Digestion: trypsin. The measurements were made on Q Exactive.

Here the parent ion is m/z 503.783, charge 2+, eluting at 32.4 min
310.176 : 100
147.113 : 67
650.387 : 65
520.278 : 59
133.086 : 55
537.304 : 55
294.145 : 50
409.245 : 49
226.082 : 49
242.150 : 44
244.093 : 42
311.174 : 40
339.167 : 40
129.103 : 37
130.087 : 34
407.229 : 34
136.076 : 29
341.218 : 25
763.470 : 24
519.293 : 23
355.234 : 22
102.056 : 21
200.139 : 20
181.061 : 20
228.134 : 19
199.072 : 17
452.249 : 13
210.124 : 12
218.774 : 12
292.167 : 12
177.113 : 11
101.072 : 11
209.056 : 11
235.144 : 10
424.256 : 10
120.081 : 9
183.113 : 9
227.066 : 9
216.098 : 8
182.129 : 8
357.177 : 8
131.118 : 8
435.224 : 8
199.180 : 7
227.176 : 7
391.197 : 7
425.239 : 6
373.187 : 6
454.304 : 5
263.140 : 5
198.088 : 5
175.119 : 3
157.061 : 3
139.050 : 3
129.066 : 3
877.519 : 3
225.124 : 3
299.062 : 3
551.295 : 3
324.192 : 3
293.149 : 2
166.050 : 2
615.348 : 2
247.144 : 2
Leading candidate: ENLLQVYK [very high, 99%]
Mods: none
Formula: C46H75N11O14
Theoretical neutral mass: 1005.5495 Da
Neutral mass: 1005.551 Da
Peptide ends: one end was not made by the enzyme
Order not shown by the fragments: none
Ion assignments:
310.176 : 100 (y2)
147.113 : 67 (y1)
650.387 : 65 (y5)
520.278 : 59 (y4-NH3)
133.086 : 55 (?)
537.304 : 55 (y4)
294.145 : 50 (?)
409.245 : 49 (y3)
226.082 : 49 (b2-H2O)
242.150 : 44 (internal LQ)
244.093 : 42 (b2)
311.174 : 40 (?)
339.167 : 40 (b3-H2O)
129.103 : 37 (y1-H2O)
130.087 : 34 (y1-NH3)
407.229 : 34 (?)
136.076 : 29 (imm(Y))
341.218 : 25 (internal NLL)
763.470 : 24 (y6)
519.293 : 23 (y4-H2O)
355.234 : 22 (internal LLQ)
102.056 : 21 (a1)
200.139 : 20 (internal NL-CO)
181.061 : 20 (?)
228.134 : 19 (internal NL)
199.072 : 17 (?)
452.249 : 13 (b4-H2O)
210.124 : 12 (?)
218.774 : 12 (?)
292.167 : 12 (y2-H2O)
177.113 : 11 (?)
101.072 : 11 (imm(Q))
209.056 : 11 (?)
235.144 : 10 (internal VY-CO)
424.256 : 10 (?)
120.081 : 9 (?)
183.113 : 9 (?)
227.066 : 9 (b2-NH3)
216.098 : 8 (a2)
182.129 : 8 (?)
357.177 : 8 (b3)
131.118 : 8 (?)
435.224 : 8 (?)
199.180 : 7 (internal LL-CO)
227.176 : 7 (internal LL)
391.197 : 7 (internal QVY)
425.239 : 6 (?)
373.187 : 6 (?)
454.304 : 5 (internal LLQV)
263.140 : 5 (internal VY)
198.088 : 5 (?)
175.119 : 3 (?)
157.061 : 3 (?)
139.050 : 3 (?)
129.066 : 3 (?)
877.519 : 3 (y7)
225.124 : 3 (?)
299.062 : 3 (?)
551.295 : 3 (?)
324.192 : 3 (?)
293.149 : 2 (y2-NH3)
166.050 : 2 (?)
615.348 : 2 (?)
247.144 : 2 (?)